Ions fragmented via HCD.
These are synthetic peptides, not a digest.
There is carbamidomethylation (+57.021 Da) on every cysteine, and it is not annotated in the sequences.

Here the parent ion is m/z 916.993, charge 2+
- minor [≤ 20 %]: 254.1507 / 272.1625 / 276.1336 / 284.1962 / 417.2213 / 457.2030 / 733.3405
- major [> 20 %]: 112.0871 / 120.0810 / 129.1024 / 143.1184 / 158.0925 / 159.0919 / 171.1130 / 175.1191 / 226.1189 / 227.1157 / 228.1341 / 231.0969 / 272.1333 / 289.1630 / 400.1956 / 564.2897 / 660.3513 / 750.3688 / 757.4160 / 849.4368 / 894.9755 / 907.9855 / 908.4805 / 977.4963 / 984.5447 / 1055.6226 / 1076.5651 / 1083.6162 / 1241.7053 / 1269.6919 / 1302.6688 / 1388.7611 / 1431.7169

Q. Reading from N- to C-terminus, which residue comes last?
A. Residue: arginine (R).

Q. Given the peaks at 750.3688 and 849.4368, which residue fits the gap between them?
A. With a residue mass of 99.0684, valine (V) matches the gap of 99.0680.

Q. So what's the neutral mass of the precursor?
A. 1831.971 Da, obtained as 2 × (m/z − 1.00728).

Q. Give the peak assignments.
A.
| m/z | ion |
|---|---|
| 175.1191 | y1 +R |
| 289.1630 | y2 +N |
| 417.2213 | y3 +Q |
| 564.2897 | y4 +F |
| 750.3688 | y5 +W |
| 849.4368 | y6 +V |
| 977.4963 | y7 +Q |
| 1076.5651 | y8 +V |
| 660.3513 | y10 2+ +SR |
| 171.1130 | b2 +IG |
| 284.1962 | b3 +L |
| 757.4160 | b7 |
| 984.5447 | b9 +VQ |
| 1083.6162 | b10 +V |
| 1269.6919 | b11 +W |
| 158.0925 | y1-NH3 |
| 272.1333 | y2-NH3 |
| 400.1956 | y3-NH3 |
| 733.3405 | y5-NH3 |
| 1302.6688 | y10-NH3 |
| 1431.7169 | y11-NH3 |
| 143.1184 | a2 |
| 1055.6226 | a10 |
| 1241.7053 | a11 |
| 907.9855 | precursor-H2O 2+ |
| 908.4805 | precursor-NH3 2+ |
| 228.1341 | internal VQ |
| 231.0969 | internal TE |
| 254.1507 | internal GLT-H2O |
| 272.1625 | internal GLT |
| 276.1336 | internal FQ |
| 112.0871 | R-NH3 immonium |
| 120.0810 | F immonium |
| 159.0919 | W immonium |

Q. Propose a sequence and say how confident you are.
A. IGLTESRVQVWFQNR
Posterior probability: 0.99

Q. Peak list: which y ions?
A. y1, y2, y3, y4, y5, y6, y7, y8 and y10.

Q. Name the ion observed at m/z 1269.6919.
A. The peak at m/z 1269.6919 is b11: the first 11 residues (IGLTESRVQVW), charge 1+.